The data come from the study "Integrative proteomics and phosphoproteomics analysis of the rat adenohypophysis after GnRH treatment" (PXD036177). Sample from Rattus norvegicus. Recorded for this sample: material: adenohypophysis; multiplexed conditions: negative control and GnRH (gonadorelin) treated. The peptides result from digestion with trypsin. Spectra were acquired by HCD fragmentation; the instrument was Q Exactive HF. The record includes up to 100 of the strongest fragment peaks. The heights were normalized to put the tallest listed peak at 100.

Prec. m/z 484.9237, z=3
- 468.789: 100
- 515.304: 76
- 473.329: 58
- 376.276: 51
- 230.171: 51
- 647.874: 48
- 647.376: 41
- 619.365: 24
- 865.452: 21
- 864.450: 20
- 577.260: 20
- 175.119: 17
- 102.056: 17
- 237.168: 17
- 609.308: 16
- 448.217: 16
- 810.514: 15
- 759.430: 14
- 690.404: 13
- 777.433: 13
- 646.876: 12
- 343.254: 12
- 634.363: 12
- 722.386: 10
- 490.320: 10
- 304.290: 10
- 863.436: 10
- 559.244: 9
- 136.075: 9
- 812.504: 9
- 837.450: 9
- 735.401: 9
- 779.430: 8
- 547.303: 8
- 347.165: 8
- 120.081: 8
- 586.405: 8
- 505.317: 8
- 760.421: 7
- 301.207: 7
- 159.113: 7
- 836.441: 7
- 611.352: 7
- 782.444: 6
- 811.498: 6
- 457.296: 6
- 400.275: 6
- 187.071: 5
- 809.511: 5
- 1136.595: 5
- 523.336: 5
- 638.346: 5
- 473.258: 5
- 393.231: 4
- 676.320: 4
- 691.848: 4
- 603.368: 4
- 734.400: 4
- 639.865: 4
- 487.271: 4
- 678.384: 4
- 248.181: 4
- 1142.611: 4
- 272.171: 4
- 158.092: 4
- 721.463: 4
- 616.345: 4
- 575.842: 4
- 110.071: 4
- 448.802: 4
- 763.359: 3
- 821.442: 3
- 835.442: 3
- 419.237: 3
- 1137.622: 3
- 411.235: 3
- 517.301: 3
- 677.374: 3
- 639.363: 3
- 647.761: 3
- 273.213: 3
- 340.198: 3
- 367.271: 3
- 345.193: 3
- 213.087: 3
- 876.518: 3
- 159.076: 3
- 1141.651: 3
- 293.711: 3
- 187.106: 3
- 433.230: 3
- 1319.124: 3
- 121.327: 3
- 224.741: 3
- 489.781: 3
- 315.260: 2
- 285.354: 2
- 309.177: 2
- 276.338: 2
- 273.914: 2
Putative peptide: [TMT6plex]-LFEASVETGDR
Chance of being right: 99%
Other candidates: -
Chemical formula: C60[13C]4H102N15[15N]O22
Mass error: +2.3 ppm
Share of listed intensity explained: 24%
Backbone bonds with an ion: 9 of 10
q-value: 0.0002
Protein: Cytosol aminopeptidase (Lap3, Q68FS4)
Position in protein: 418-428
Protein's organism: Rattus norvegicus
Neutral mass: 1451.749 Da
Residues whose order the peaks leave open: G9-D10
Fragment annotation: cleaved tag at 230.171; b3 at 619.365; y5 at 577.260; y1 at 175.119; imm(E) at 102.056; y4 at 448.217; b5-H2O at 759.430; b4 at 690.404; b5 at 777.433; b1 at 343.254; b2 at 490.320; y5-H2O at 559.244; y3 at 347.165; imm(F) at 120.081; y6 at 676.320; y1-NH3 at 158.092; y7 at 763.359; b6 at 876.518; a1 at 315.260